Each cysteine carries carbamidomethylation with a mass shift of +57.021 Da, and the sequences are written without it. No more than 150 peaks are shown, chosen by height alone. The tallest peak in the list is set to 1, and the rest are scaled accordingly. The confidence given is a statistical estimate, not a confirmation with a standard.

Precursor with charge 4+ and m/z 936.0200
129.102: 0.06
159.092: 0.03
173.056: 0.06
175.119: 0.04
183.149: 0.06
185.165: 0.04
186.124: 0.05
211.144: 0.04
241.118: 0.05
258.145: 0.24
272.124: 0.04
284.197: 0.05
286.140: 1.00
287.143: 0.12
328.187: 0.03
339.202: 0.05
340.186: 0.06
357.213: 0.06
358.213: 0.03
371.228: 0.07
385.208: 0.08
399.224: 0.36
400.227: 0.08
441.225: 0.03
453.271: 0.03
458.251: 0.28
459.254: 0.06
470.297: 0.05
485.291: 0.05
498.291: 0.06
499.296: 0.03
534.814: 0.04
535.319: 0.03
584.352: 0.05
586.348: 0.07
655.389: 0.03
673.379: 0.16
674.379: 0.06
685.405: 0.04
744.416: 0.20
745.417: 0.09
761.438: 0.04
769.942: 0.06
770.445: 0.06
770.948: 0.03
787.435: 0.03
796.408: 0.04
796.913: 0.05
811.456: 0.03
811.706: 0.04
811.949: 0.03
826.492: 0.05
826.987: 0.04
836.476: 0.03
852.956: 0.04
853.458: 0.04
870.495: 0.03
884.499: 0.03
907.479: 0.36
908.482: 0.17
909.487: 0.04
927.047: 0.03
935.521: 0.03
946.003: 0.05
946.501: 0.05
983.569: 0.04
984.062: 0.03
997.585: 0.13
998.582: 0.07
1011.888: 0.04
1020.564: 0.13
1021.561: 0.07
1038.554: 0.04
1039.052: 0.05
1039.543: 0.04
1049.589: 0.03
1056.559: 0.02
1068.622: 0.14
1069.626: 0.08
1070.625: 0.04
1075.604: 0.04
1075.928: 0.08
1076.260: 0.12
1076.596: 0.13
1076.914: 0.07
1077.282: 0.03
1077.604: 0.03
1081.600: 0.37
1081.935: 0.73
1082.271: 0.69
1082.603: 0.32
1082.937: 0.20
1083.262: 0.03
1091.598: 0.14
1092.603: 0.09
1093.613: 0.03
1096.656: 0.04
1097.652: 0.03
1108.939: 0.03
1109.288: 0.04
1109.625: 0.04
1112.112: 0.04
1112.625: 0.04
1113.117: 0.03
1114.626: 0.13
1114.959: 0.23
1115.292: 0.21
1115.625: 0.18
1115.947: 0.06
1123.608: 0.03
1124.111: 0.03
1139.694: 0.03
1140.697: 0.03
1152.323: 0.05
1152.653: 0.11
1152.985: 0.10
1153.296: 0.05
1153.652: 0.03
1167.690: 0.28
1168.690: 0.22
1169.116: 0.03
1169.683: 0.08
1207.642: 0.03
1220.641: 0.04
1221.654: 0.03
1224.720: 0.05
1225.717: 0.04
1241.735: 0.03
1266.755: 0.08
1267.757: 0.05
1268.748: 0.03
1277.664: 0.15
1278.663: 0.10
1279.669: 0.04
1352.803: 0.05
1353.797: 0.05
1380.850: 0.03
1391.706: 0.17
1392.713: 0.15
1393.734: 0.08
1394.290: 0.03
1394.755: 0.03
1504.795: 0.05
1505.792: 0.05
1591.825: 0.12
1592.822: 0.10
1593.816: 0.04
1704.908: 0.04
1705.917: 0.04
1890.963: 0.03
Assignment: DGLIVPIFQERLLAVGKWLSINGEAIYASKPWR with an M+1 precursor - medium, 70%; else DGLIVPIFQ[Deamidated]ERLLAVGKWLSINGEAIYASKPWR - very low, 20%
A deamidated peptide is hard to tell from a heavier isotope of the unmodified one.
Protein: Tissue alpha-L-fucosidase (FUCA1, P04066); Protein positions: 344-376
Ions assigned, assuming the first:
159.092 immonium W
173.056 b2
175.119 y1
183.149 int. PI-28
186.124 int. GK
211.144 int. PI
258.145 a3
284.197 int. GLI
286.140 b3
287.143 b3 isotope
328.187 y5-18^2+
358.213 int. PIF
371.228 a4
399.224 b4
400.227 b4 isotope
441.225 y3-17
458.251 y3
459.254 y3 isotope
470.297 a5
485.291 int. GKWL
498.291 b5
499.296 b5 isotope
586.348 y4
673.379 y5
674.379 y5 isotope
744.416 y6
745.417 y6 isotope
796.408 y14^2+
796.913 y14^2+ isotope
852.956 y15^2+
853.458 y15^2+ isotope
907.479 y7
908.482 y7 isotope
909.487 y7 2nd isotope
946.003 y16^2+
946.501 y16^2+ isotope
1020.564 y8
1021.561 y8 isotope
1038.554 y18^2+
1039.052 y18^2+ isotope
1081.600 y28^3+
1081.935 y28^3+ isotope
1082.271 y28^3+ 2nd isotope
1082.603 y28^3+ 3rd isotope
1091.598 y9
1092.603 y9 isotope
1093.613 y9 2nd isotope
1114.626 y29^3+
1114.959 y29^3+ isotope
1115.292 y29^3+ 2nd isotope
1115.625 y29^3+ 3rd isotope
1123.608 y20^2+
1124.111 y20^2+ isotope
1152.323 y30^3+
1152.653 y30^3+ isotope
1152.985 y30^3+ 2nd isotope
1220.641 y10
1221.654 y10 isotope
1277.664 y11
1278.663 y11 isotope
1279.669 y11 2nd isotope
1391.706 y12
1392.713 y12 isotope
1504.795 y13
1505.792 y13 isotope
1591.825 y14
1592.822 y14 isotope
1593.816 y14 2nd isotope
1704.908 y15
1705.917 y15 isotope

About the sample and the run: Sampled organism(s): Homo sapiens. Digested with trypsin. Fragmentation = HCD.